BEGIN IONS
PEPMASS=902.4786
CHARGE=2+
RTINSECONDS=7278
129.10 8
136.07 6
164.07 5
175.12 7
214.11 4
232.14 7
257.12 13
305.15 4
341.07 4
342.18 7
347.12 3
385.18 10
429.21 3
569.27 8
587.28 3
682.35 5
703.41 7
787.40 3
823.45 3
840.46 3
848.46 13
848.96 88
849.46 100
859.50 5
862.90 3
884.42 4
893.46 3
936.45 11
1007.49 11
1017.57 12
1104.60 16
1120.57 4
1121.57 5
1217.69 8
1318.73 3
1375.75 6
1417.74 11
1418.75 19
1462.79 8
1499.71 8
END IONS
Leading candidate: [Carbamidomethyl]-VGQSGTLSGTGVTGTLVGR
How sure: 70%
Could also be: another sequence or form [30%]
What each peak is: 1104.60 is y12+ | 1017.57 is y11+ | 1462.79 is y16+ | 569.27 is b6-H2O+ | 1217.69 is y13+ | 342.18 is b3+ | 232.14 is y2+ | 703.41 is y7+ | 1375.75 is y15+ | 682.35 is b7-H2O+ | 859.50 is y9+ | 429.21 is b4+ | 587.28 is b6+ | 1318.73 is y14+ | 787.40 is b8+

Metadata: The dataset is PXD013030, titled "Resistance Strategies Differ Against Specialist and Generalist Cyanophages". Sample details: organism: Synechococcus; treatment: cyanophage infection. Enzyme: trypsin. Spectra were recorded on Q Exactive using HCD fragmentation.